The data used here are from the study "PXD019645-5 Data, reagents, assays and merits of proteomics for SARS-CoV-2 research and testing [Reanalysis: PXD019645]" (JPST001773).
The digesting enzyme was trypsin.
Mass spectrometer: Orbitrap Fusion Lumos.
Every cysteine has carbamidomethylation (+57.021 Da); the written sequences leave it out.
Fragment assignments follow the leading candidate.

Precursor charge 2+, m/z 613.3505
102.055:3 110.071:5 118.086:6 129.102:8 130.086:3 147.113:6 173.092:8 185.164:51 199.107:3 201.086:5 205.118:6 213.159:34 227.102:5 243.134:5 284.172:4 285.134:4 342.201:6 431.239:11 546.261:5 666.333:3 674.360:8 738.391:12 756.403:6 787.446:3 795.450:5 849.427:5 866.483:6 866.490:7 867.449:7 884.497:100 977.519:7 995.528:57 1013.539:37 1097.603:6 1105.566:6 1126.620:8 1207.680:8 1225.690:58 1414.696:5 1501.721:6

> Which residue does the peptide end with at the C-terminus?
Lysine, written K.

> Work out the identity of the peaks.
884.497 (y7), 1225.690 (prec), 995.528 (y8-H2O), 185.164 (a2), 1013.539 (y8), 213.159 (b2), 738.391 (internal-PLKDFH), 431.239 (y3), 674.360 (y5), 129.102 (y1-H2O), 1126.620 (y9), 866.490 (y7-H2O), 342.201 (b3), 147.113 (y1), 546.261 (y4), 243.134 (internal-IE), 227.102 (internal-EP), 110.071 (imm H), 285.134 (internal-FH), 284.172 (y2), 787.446 (y6), 199.107 (internal-EP-CO), 130.086 (y1-NH3), 102.055 (imm E)

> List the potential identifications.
{"VIEPLKDFHK": "99%"}

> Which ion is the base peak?
m/z 884.497 is identified as y7, representing the last 7 residues (PLKDFHK), charge 1+.

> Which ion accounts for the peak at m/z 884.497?
Ion y7 is the peak at m/z 884.497: the last 7 residues (PLKDFHK), charge 1+.

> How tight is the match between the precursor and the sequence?
The theoretical m/z is 613.3506, which gives an error of -0.2 ppm.